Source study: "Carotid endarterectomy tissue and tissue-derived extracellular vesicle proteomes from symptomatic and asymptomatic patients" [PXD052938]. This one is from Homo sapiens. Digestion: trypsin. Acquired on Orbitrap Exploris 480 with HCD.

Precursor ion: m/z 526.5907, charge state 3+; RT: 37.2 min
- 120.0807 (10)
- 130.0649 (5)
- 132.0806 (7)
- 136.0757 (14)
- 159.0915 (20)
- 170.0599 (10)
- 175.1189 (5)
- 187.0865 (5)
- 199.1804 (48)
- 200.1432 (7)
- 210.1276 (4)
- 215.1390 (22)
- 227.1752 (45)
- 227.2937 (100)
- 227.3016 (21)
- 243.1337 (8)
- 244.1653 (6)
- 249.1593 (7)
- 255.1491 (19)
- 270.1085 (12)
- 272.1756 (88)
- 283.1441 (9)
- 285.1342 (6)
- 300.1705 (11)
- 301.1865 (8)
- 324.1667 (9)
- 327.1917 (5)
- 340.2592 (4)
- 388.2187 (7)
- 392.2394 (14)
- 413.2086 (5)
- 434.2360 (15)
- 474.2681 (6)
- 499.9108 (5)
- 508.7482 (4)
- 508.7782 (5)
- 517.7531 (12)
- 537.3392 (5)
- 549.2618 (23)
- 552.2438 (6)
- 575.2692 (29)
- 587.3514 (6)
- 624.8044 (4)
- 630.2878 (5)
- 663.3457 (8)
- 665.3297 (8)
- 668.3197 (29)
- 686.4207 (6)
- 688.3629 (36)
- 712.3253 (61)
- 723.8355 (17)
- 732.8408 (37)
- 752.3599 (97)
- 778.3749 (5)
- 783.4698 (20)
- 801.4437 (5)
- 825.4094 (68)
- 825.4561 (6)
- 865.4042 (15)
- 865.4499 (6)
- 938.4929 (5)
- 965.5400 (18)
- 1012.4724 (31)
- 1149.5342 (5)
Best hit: IESVHFSDQFSGPK (confidence 0.99)
Molecular formula: C71H104N18O23
Theoretical neutral mass: 1576.7522 Da
Mass error: -1.2 ppm
Matched intensity: 22%
Bond coverage: 11 of 13
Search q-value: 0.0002
From protein: PAT complex subunit CCDC47 (CCDC47, Q96A33)
Fragment assignments: imm F at 120.0807, a2 at 215.1390, b2 at 243.1337, y2 at 244.1653, y3 at 301.1865, int. SVH at 324.1667, y4 at 388.2187, y10^2+ at 575.2692, y11^2+ at 624.8044, b11-18^2+ at 630.2878, y6 at 663.3457, y12^2+ at 668.3197, y13-18^2+ at 723.8355, y13^2+ at 732.8408, y7 at 778.3749, y8 at 865.4042, y9 at 1012.4724, y10 at 1149.5342
Probably co-isolated: WISIM[+15.9949]TER, charge 2, m/z 526.27; its peaks: y1 at 175.1189, b2 at 300.1705, y4 at 552.2438, y5 at 665.3297, y6 at 752.3599, y7 at 865.4499